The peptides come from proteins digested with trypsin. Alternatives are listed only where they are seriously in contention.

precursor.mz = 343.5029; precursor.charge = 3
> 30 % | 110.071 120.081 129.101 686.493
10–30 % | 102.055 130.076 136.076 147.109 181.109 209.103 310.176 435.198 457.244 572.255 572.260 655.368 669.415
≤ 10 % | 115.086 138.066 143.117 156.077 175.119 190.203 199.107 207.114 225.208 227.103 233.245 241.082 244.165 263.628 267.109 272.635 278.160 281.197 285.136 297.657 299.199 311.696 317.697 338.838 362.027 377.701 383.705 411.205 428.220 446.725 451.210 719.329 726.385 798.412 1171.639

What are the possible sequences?
HAPEHFYK
Assignment confidence: 0.98

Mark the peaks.
imm. E at 102.055; imm. H at 110.071; imm. F at 120.081; y1-H2O at 129.101; imm. Y at 136.076; a2 at 181.109; internal PE-CO at 199.107; b2 at 209.103; internal PE at 227.103; internal EH at 267.109; a3 at 278.160; internal HF at 285.136; y4²⁺ at 297.657; y2 at 310.176; b4 at 435.198; y3 at 457.244; b5 at 572.260; b6 at 719.329

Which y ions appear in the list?
y2, y3 and y4.

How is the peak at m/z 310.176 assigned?
The annotation at m/z 310.176 is y2, which stands for the last 2 residues (YK), charge 1+.